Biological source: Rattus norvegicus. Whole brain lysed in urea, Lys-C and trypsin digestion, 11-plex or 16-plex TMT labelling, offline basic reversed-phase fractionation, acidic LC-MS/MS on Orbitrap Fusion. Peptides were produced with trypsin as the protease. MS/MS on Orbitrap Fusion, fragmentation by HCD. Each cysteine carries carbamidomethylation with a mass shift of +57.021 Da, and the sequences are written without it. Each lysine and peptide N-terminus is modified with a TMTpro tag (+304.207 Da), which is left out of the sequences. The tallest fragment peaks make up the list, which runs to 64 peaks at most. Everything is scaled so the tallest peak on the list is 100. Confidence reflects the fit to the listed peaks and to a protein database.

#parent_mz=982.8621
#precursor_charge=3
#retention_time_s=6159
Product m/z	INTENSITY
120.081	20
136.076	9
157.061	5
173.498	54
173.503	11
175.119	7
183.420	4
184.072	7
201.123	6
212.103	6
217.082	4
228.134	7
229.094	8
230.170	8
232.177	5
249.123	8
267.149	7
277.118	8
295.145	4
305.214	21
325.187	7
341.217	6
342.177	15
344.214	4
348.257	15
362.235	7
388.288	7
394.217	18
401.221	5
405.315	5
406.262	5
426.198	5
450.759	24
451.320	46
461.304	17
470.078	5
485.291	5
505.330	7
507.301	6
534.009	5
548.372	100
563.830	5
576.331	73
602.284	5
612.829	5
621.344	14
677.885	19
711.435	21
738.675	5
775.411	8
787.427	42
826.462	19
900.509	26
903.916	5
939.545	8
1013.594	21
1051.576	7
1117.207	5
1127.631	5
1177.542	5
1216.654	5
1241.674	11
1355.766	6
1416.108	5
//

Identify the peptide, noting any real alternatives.
GVDPNLINNLETFFELDYPK, very strong, 99%

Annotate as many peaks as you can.
451.320	y1+ +K
548.372	y2+ +P
711.435	y3+ +Y
826.462	y4+ +D
939.545	y5+ +L
362.235	b1+ +G
461.304	b2+ +V
576.331	b3+ +D
787.427	b5+ +PN
900.509	b6+ +L
1013.594	b7+ +I
1127.631	b8+ +N
1241.674	b9+ +N
212.103	int(PN)
228.134	int(NL)
229.094	int(NN)
249.123	int(TF)
267.149	int(FF-CO)
277.118	int(FE)
295.145	int(FF)
325.187	int(PNL)
341.217	int(NLI)
342.177	int(INN)
426.198	int(VDPN)
120.081	immonium F
136.076	immonium Y
305.214	tag ion